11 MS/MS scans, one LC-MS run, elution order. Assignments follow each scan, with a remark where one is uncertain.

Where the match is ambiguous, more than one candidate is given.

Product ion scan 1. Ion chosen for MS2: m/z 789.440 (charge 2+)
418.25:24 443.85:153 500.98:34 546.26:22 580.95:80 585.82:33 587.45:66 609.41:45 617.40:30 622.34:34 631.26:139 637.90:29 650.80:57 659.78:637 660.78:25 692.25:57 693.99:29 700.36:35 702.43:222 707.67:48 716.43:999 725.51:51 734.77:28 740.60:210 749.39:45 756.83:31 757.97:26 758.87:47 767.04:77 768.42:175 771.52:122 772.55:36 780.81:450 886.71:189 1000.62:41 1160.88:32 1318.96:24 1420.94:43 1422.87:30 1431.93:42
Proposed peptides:
1. [TMT6plex]-K[TMT6plex]LADNC[Carbamidomethyl]TGLQ | 0.99
Mods: a TMT 6/10/11-plex tag on the N-terminus, a TMT 6/10/11-plex tag on K1 and carbamidomethylation on C6
Chemical formula: C61[13C]8H118N16[15N]2O21S
Taxon: Paratrimastix pyriformis
Measured neutral mass: 1576.865 Da
Residues the ladder does not order: none
Matched peaks:
  418.25 y_4
  692.25 y_6
  587.45 b_1
  700.36 b_2
  771.52 b_3
  886.71 b_4
  1000.62 b_5
  1160.88 b_6
  580.95 b_6(2+)
  631.26 b_7(2+)
  1318.96 b_8
  659.78 b_8(2+)
  1431.93 b_9
  716.43 b_9(2+)
  780.81 parent-H2O(2+)
  772.55 b_3 13C

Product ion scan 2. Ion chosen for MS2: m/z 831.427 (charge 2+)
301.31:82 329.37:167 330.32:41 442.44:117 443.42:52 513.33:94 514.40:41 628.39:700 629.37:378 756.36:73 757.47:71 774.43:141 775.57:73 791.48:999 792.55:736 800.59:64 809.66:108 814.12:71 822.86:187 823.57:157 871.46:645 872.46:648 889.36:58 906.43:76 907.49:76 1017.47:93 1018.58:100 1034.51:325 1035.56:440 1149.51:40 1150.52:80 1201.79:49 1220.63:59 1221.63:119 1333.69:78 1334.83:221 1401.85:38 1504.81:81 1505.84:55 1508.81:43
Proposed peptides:
1. [TMT6plex]-VLADQN[Deamidated]GGTNWTR | 0.99
Mods: a TMT 6/10/11-plex tag on the N-terminus and deamidation on N6
Chemical formula: C68[13C]4H113N20[15N]O24
Taxon: Paratrimastix pyriformis
Measured neutral mass: 1660.839 Da
Residues the ladder does not order: G7-R13
Matched peaks:
  791.48 y_7
  906.43 y_8
  1034.51 y_9
  1149.51 y_10
  1220.63 y_11
  1333.69 y_12
  329.37 b_1
  442.44 b_2
  513.33 b_3
  628.39 b_4
  756.36 b_5
  871.46 b_6
  774.43 y_7-NH3
  889.36 y_8-NH3
  1017.47 y_9-NH3
  301.31 a_1
  514.40 b_3 13C
  629.37 b_4 13C
  775.57 y_7-NH3 13C

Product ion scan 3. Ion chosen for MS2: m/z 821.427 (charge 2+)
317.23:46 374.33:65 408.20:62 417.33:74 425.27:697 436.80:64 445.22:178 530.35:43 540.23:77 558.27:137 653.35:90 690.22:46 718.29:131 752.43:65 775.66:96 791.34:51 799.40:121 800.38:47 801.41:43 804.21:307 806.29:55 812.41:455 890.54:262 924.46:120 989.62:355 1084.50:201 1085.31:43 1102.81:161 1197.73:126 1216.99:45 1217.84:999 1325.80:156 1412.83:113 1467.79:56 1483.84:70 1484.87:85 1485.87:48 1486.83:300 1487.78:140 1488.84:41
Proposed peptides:
1. [TMT6plex]-SGALC[Carbamidomethyl]TAVLDYSR | 0.99
Mods: a TMT 6/10/11-plex tag on the N-terminus and carbamidomethylation on C5
Chemical formula: C67[13C]4H117N18[15N]O23S
Taxon: Paratrimastix pyriformis
Measured neutral mass: 1640.839 Da
Residues the ladder does not order: T6-A7, Y11-S12
Matched peaks:
  425.27 y_3
  653.35 y_5
  752.43 y_6
  924.46 y_8
  1084.50 y_9
  1197.73 y_10
  1325.80 y_12
  317.23 b_1
  374.33 b_2
  445.22 b_3
  558.27 b_4
  718.29 b_5
  890.54 b_7
  989.62 b_8
  1102.81 b_9
  1217.84 b_10
  1467.79 b_12
  408.20 y_3-NH3
  806.29 y_7-NH3
  417.33 a_3
  530.35 a_4
  791.34 a_6
  812.41 parent-H2O(2+)
  1085.31 y_9 13C

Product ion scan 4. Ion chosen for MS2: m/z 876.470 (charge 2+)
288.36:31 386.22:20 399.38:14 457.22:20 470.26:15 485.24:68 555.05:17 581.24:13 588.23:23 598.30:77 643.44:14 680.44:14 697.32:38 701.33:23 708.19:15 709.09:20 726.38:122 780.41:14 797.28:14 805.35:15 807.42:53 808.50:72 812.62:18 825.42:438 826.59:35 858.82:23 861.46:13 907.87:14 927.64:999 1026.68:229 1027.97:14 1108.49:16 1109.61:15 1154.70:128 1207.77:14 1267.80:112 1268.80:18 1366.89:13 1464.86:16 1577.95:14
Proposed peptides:
1. AAQDVLQVPELNADLR | 0.99
Mods: none
Chemical formula: C75H126N22O26
Taxon: Paratrimastix pyriformis
Measured neutral mass: 1750.925 Da
Residues the ladder does not order: A1-V5, P9-E10, N12-D14, L15-R16
Matched peaks:
  288.36 y_2
  588.23 y_5
  701.33 y_6
  927.64 y_8
  1026.68 y_9
  1154.70 y_10
  1267.80 y_11
  485.24 b_5
  598.30 b_6
  726.38 b_7
  825.42 b_8
  807.42 b_8-H2O
  808.50 b_8-NH3
  826.59 b_8 13C
  1268.80 y_11 13C

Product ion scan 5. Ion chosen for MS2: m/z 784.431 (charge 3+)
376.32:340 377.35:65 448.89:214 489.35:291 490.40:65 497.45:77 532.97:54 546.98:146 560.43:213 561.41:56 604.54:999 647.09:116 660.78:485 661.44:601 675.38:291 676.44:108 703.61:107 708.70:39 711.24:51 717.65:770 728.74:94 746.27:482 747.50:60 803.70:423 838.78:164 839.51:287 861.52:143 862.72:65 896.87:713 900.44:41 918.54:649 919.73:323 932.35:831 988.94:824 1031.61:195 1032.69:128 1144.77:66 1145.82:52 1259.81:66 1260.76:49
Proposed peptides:
1. [TMT6plex]-AWSHANPVDILGDADAIK[TMT6plex] | 0.99
Mods: a TMT 6/10/11-plex tag on the N-terminus and a TMT 6/10/11-plex tag on K18
Chemical formula: C100[13C]8H169N25[15N]2O31
Taxon: Paratrimastix pyriformis
Measured neutral mass: 2350.271 Da
Residues the ladder does not order: A1-N6
Matched peaks:
  376.32 y_1
  489.35 y_2
  560.43 y_3
  675.38 y_4
  861.52 y_6
  918.54 y_7
  1031.61 y_8
  1144.77 y_9
  1259.81 y_10
  728.74 y_12(2+)
  448.89 b_6(2+)
  497.45 b_7(2+)
  546.98 b_8(2+)
  604.54 b_9(2+)
  660.78 b_10(2+)
  717.65 b_11(2+)
  746.27 b_12(2+)
  803.70 b_13(2+)
  838.78 b_14(2+)
  896.87 b_15(2+)
  932.35 b_16(2+)
  988.94 b_17(2+)
  900.44 y_7-H2O
  377.35 y_1 13C
  490.40 y_2 13C
  561.41 y_3 13C
  676.44 y_4 13C
  862.72 y_6 13C
  919.73 y_7 13C
  1032.69 y_8 13C
  1145.82 y_9 13C
  1260.76 y_10 13C

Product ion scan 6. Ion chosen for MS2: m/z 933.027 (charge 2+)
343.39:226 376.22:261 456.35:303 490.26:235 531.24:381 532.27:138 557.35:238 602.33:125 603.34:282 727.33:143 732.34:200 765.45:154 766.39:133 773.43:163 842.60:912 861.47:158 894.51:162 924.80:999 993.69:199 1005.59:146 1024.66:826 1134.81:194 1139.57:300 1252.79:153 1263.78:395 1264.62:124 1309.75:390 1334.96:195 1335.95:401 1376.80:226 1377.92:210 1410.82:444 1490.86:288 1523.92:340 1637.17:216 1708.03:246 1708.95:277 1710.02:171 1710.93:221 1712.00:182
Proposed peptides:
1. [TMT6plex]-EGDNQVVEYLLK[TMT6plex] | 0.99
Mods: a TMT 6/10/11-plex tag on the N-terminus and a TMT 6/10/11-plex tag on K12
Chemical formula: C78[13C]8H139N17[15N]2O26
Taxon: Paratrimastix pyriformis
Measured neutral mass: 1864.039 Da
Residues the ladder does not order: E1-D3, N4-Q5
Matched peaks:
  376.22 y_1
  602.33 y_3
  765.45 y_4
  894.51 y_5
  993.69 y_6
  1334.96 y_9
  531.24 b_3
  773.43 b_5
  1263.78 b_9
  1376.80 b_10
  532.27 b_3 13C
  1264.62 b_9 13C
  1377.92 b_10 13C

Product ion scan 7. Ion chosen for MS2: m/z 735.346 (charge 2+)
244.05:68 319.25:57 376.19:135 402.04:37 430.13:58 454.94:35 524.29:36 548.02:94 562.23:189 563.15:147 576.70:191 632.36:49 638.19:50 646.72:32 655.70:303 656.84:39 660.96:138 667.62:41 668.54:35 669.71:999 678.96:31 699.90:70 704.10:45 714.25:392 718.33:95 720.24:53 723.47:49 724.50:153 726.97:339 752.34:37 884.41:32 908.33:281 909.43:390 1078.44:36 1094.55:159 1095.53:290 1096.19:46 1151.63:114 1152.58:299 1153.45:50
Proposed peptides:
1. [TMT6plex]-YMNGGGVWGWN | 0.99
Mods: a TMT 6/10/11-plex tag on the N-terminus
Chemical formula: C65[13C]4H93N16[15N]O17S
Taxon: Paratrimastix pyriformis
Measured neutral mass: 1468.677 Da
Residues the ladder does not order: Y1-M2, G6-V7, W10-N11
Matched peaks:
  319.25 y_2
  376.19 y_3
  562.23 y_4
  718.33 y_6
  524.29 b_2
  638.19 b_3
  752.34 b_5
  908.33 b_7
  1094.55 b_8
  1151.63 b_9

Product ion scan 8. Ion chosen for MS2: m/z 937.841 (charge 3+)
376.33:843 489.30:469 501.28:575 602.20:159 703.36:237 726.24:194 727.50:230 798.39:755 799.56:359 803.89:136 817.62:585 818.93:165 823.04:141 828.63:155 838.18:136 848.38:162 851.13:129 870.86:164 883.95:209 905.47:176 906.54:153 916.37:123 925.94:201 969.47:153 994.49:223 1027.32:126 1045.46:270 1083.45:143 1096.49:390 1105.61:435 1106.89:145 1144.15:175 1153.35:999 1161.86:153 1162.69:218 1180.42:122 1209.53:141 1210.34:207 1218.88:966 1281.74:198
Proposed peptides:
1. [TMT6plex]-EAAPEAPVDATGLN[Deamidated]EADINTLIK[TMT6plex] | 0.95
Mods: a TMT 6/10/11-plex tag on the N-terminus, deamidation on N14 and a TMT 6/10/11-plex tag on K23
Chemical formula: C117[13C]8H205N27[15N]2O43
Taxon: Paratrimastix pyriformis
Measured neutral mass: 2810.501 Da
Residues the ladder does not order: E1-A3, P4-E5, P7-V8, D9-A10, G12-L13, N14-E15, D17-I18
Matched peaks:
  376.33 y_1
  489.30 y_2
  602.20 y_3
  703.36 y_4
  817.62 y_5
  1045.46 y_7
  501.28 b_3
  727.50 b_5
  798.39 b_6
  994.49 b_8
  1180.42 b_10
  1281.74 b_11
  726.24 b_13(2+)
  848.38 b_15(2+)
  883.95 b_16(2+)
  1105.61 b_20(2+)
  1218.88 b_22(2+)
  1096.49 b_20-H2O(2+)
  1153.35 b_21-H2O(2+)
  1209.53 b_22-H2O(2+)
  799.56 b_6 13C

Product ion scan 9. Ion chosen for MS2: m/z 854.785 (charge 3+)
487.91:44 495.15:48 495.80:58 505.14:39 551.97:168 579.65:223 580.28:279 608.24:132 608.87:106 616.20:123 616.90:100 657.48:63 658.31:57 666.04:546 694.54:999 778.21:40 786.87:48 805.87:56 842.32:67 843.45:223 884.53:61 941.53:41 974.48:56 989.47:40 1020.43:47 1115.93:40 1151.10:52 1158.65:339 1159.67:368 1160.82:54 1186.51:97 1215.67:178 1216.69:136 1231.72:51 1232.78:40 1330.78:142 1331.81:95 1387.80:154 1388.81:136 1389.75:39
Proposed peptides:
1. [TMT6plex]-DN[Deamidated]GVQVFIEVGPSPVLC[Carbamidomethyl]GM[Oxidation]AAR | 0.30
2. [TMT6plex]-DNGVQVFIEVGPSPVLC[Carbamidomethyl]GM[Oxidation]AAR with an M+1 precursor | 0.25
Measured neutral mass: 2561.333 Da
Matched peaks (first sequence):
  1231.72 y_12
  1330.78 y_13
  666.04 y_13(2+)
  843.45 b_6
  694.54 b_11(2+)
  941.53 b_16(2+)
  1158.65 b_20(2+)
  1215.67 b_9-NH3
  616.20 b_4 or y_12(2+)
  1216.69 b_9-NH3 13C

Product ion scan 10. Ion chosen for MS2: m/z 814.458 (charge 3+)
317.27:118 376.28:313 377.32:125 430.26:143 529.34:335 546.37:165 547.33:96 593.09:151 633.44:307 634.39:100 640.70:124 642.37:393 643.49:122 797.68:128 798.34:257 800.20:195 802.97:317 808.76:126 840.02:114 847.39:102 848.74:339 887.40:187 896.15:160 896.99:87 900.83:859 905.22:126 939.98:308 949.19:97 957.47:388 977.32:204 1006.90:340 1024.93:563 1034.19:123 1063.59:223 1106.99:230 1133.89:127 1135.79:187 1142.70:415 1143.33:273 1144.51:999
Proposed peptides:
1. [TMT6plex]-SIVLPFNQESVETISGLK[TMT6plex] with a sodium ion in place of a proton (+21.982 Da); the site is not settled | 0.90
Taxon: Paratrimastix pyriformis
Measured neutral mass: 2440.352 Da
Matched peaks:
  376.28 y_1
  546.37 y_3
  633.44 y_4
  847.39 y_6
  593.09 y_9(2+)
  900.83 y_14(2+)
  957.47 y_15(2+)
  1006.90 y_16(2+)
  430.26 b_2
  529.34 b_3
  642.37 b_4
  798.34 b_12(2+)
  848.74 b_13(2+)
  905.22 b_14(2+)
  977.32 b_16(2+)
  896.15 b_14-H2O(2+)
  317.27 b_1 or y_4(2+)
  808.76 parent-H2O(3+)
  634.39 y_4 13C
  643.49 b_4 13C

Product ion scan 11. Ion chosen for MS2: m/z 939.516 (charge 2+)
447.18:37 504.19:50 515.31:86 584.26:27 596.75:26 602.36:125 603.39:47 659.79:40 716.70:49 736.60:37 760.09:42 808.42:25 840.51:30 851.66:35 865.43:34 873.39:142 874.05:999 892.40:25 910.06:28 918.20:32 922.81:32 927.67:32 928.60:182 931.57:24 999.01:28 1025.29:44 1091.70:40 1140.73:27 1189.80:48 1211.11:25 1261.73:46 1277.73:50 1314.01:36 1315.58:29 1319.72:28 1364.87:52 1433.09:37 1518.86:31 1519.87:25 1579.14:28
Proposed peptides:
1. [TMT6plex]-ATLSPPFFVELSNIN | 0.90
Mods: a TMT 6/10/11-plex tag on the N-terminus
Chemical formula: C85[13C]4H137N18[15N]O25
Taxon: Paratrimastix pyriformis
Measured neutral mass: 1877.017 Da
Residues the ladder does not order: A1-L3, P5-V9, E10-L11, N13-N15
Matched peaks:
  447.18 y_4
  515.31 b_3
  602.36 b_4
  1189.80 b_9
  1518.86 b_12
  584.26 b_4-H2O
  603.39 b_4 13C
  1519.87 b_12 13C

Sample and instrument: The sample was sourced from Paratrimastix pyriformis. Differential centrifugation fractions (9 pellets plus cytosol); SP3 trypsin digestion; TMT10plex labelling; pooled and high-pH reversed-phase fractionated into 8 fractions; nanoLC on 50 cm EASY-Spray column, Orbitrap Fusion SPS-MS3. Conditions of this sample: material: cells; tmt channels: differential centrifugation subcellular fractions (LOPIT). Digestion protease: trypsin. These are CID spectra acquired on Orbitrap Fusion. Fragments were measured at unit resolution, so match them within 0.5 m/z.